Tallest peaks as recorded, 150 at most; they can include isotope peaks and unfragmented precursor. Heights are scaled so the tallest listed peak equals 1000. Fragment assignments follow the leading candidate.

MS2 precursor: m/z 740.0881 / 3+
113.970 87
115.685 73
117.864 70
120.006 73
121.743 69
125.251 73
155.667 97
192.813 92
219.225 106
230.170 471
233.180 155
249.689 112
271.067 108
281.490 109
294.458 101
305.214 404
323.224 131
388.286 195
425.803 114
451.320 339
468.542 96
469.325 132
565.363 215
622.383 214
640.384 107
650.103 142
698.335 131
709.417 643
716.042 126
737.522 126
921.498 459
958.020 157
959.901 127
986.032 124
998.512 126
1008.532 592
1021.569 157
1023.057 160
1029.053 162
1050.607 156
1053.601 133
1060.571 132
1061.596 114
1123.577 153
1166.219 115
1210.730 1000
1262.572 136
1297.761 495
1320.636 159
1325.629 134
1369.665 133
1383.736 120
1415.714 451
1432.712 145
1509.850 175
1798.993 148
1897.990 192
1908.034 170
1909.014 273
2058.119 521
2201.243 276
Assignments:
- cleaved tag, 305.214
- b2^2, 425.803
- y1, 451.320
- b3^2, 469.325
- y2, 565.363
- y3, 622.383
- b7-H2O^2, 640.384
- y4, 709.417
- b1, 737.522
- y6, 921.498
- y7, 1008.532
- b6, 1210.730
- b7, 1297.761
- b9, 1509.850
Interpretation: [+304.2071]-K[+304.2071]LSSADSPDSGNK[+304.2071] [confident]
Chemical formula: C76[13C]21H163N19[15N]6O32
Calculated mass: 2217.2423 Da
Bonds covered: 9 of 12
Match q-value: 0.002
Observed mass: 2217.242 Da

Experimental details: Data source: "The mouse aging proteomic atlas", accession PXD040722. Sample species: Mus musculus. Sample details: strain: C57BL/6J; genotype: wild type; mixed in run: ages 6, 15, 24 and 30 months. The proteins underwent trypsin digestion. The mass spectrometer used for acquisition was Orbitrap Fusion Lumos.